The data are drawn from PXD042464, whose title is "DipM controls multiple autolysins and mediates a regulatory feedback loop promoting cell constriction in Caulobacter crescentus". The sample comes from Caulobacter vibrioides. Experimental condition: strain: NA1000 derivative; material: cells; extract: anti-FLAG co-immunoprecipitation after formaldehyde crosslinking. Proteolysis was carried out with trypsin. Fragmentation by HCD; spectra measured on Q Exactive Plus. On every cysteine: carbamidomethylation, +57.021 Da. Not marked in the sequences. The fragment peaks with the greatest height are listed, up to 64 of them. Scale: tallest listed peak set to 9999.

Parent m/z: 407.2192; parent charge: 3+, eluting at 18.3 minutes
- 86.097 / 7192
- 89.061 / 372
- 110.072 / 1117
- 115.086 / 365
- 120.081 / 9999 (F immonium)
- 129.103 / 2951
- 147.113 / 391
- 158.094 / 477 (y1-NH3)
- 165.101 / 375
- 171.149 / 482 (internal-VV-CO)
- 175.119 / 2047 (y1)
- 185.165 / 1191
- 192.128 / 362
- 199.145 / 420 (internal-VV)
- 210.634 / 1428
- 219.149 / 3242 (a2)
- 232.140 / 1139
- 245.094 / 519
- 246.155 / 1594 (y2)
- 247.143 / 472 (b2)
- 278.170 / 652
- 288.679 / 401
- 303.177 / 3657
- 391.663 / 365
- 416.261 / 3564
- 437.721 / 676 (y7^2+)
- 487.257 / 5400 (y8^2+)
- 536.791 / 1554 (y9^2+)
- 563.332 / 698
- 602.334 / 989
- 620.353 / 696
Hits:
1) FVVVERDEAR	99%
PTMs: none | Molecular formula: C53H86N16O17 | Intensity explained: 48% | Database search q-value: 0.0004 | Species: Caulobacter vibrioides | Measured neutral mass: 1218.636 Da | Order not fixed by the main ion series: V4-E8
Likely co-fragmented peptide: KKPM[Oxidation]VGFIAGR (3+, m/z 407.24): y2 232.14, y3 303.18, y4 416.26, y5 563.33, y6 620.35